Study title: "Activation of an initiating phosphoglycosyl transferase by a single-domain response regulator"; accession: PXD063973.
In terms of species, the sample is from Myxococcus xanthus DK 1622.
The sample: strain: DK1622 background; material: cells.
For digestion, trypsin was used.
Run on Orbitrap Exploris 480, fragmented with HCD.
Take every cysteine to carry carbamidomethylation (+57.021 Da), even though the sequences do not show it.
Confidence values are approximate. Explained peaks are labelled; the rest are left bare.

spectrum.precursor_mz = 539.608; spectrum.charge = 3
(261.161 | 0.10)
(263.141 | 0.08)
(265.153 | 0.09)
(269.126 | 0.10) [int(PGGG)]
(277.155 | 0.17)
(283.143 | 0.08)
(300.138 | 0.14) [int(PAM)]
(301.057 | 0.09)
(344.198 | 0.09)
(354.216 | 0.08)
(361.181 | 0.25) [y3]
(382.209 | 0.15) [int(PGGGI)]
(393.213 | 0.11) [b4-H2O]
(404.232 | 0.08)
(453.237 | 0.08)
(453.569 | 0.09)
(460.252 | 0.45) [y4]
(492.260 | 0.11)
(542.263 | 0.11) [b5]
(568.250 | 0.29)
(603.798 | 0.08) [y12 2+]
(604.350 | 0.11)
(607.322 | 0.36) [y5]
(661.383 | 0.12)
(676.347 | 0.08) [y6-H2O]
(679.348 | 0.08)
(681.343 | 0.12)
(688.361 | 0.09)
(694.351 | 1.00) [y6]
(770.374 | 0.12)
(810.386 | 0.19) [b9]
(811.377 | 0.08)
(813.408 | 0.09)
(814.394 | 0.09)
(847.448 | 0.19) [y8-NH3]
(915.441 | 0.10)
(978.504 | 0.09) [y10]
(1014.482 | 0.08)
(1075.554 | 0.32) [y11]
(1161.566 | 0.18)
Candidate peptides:
1) EIPAMPGGGISFVDAR [50%]
2) ELPAMPGGGISFVDAR [50%]
I/L variants: identical fragment masses.
Measured neutral mass: 1615.802 Da